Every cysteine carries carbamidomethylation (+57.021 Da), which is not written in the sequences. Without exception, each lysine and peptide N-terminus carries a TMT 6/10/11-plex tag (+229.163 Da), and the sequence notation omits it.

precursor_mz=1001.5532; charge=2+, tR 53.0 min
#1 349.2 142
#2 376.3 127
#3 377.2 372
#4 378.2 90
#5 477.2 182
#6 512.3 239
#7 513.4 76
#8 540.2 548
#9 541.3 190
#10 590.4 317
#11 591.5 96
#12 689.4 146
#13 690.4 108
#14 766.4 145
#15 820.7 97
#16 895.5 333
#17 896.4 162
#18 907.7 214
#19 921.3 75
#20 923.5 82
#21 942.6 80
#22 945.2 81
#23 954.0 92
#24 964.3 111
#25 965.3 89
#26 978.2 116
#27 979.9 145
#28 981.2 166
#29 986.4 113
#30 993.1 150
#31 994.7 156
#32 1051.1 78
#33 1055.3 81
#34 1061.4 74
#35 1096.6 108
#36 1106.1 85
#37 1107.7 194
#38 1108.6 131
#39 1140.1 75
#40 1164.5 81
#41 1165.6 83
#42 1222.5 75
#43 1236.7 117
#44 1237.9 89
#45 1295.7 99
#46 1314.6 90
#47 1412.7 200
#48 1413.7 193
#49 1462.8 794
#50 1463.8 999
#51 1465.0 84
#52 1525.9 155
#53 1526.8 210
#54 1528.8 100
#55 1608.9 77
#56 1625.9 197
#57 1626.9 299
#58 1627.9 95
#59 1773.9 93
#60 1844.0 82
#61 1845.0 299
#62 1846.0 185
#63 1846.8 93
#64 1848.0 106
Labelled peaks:
1462.8: y11
540.2: b2
377.2: b1
895.5: b5
590.4: y3
1626.9: b12
512.3: a2
907.7: y6
1412.7: b10
1625.9: y12
1107.7: y8
1413.7: b10 M+1
541.3: b2 M+1
477.2: y2
896.4: b5 M+1
994.7: y7
1525.9: b11
689.4: y4
766.4: b4
349.2: a1
1108.6: y8 M+1
376.3: y1
1236.7: y9
1295.7: b9-18
820.7: y5
591.5: y3 M+1
1627.9: b12 M+1
378.2: b1 M+1
1237.9: y9 M+1
1164.5: b8-18
What it could be:
* FYPEEISSMVLTK, high, 99%
Modified residues: only the fixed ones
Chemical formula: C87[13C]8H150N16[15N]2O26S
Monoisotopic mass: 2001.0898 Da
Mass error: +1.0 ppm
Cleavages seen: 11 of 12
Residues whose order the peaks leave open: P3-E4

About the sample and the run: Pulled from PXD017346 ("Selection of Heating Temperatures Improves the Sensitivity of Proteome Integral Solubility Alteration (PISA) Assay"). The sample was obtained from Homo sapiens. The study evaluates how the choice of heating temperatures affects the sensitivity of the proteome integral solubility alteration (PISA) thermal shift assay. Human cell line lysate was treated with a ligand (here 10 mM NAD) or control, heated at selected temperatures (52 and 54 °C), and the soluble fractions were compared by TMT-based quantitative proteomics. Conditions of this sample: material: cell line lysate. Digest: trypsin. Spectra were recorded on Orbitrap Fusion using CID fragmentation. Fragments were measured at unit resolution, so match them within 0.5 m/z.